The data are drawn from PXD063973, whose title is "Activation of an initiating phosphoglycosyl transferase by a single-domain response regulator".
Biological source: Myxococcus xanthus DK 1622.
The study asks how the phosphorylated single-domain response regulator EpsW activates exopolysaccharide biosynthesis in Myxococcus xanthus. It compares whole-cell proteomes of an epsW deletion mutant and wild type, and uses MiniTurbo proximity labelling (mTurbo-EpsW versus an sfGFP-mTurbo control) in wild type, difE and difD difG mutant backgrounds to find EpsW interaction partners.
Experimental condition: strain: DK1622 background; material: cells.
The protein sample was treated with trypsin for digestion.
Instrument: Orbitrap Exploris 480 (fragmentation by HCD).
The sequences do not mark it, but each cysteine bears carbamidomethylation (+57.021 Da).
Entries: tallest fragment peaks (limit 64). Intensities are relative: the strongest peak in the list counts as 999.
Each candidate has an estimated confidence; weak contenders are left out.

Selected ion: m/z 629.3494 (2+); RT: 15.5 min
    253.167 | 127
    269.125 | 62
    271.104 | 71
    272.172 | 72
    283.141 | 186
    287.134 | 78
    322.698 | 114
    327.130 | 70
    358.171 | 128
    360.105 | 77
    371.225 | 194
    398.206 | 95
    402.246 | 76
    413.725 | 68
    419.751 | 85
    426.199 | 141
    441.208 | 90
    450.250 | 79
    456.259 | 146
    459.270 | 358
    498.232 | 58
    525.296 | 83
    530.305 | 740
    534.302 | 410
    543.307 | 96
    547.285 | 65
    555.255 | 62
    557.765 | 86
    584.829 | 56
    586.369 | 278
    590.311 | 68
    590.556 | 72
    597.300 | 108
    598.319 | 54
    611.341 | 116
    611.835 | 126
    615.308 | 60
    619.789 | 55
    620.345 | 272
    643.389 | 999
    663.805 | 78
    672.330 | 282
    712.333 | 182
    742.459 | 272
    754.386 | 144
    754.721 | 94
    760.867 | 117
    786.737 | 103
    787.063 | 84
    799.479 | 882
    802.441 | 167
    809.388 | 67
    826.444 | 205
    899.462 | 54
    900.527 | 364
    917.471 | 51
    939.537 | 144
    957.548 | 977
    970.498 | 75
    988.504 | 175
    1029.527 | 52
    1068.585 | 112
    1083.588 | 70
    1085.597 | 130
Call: ATQGTGVIAGGAVR (99%)
Calculated monoisotopic mass: 1256.6837 Da; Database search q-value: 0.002; Specificity: one end was not made by the enzyme; Order not shown by the fragments: A1-T2, G11-V13
Fragment ions:
269.125  internal TQG-H2O
283.141  b3-H2O
287.134  internal TQG
358.171  b4
402.246  y4
441.208  b5-H2O
459.270  y5
498.232  b6-H2O
530.305  y6
534.302  y12-H2O++
543.307  y12++
584.829  y13-H2O++
597.300  b7-H2O
615.308  b7
620.345  parent-H2O++
643.389  y7
742.459  y8
799.479  y9
900.527  y10
939.537  y11-H2O
957.548  y11
1068.585  y12-NH3
1083.588  b13
1085.597  y12